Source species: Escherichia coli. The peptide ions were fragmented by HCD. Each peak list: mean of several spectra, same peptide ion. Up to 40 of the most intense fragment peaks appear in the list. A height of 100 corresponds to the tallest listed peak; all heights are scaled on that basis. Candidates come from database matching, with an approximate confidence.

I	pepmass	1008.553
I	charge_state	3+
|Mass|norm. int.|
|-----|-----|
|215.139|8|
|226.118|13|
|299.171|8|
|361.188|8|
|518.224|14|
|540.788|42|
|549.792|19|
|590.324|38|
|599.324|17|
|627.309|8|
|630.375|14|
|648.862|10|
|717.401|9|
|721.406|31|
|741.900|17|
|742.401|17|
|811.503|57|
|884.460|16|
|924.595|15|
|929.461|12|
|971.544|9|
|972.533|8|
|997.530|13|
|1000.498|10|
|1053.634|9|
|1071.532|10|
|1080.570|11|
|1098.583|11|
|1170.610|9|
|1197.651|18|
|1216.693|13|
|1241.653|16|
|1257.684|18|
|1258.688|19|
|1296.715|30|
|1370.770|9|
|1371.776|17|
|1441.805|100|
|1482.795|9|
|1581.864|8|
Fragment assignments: y9 = 811.50, y10 +L = 924.60, y11 +E = 1053.63, y12 +Y = 1216.69, y15 +PGA = 1441.81, y15(2+) = 721.41, b3 +IGQ = 299.17, int(PGA) = 226.12, int(PGAYE) = 518.22
First choice: IGQVKDEN(+0.98)ITVVWVPGAYELPLAAGALAK (90%)
PTMs: deamidation on N8; Matched intensity: 36%; Cleavages seen: 6 of 28; Organism: Escherichia coli; Residues whose order the peaks leave open: I1-Q3, V4-V14, P15-A17, P21-K29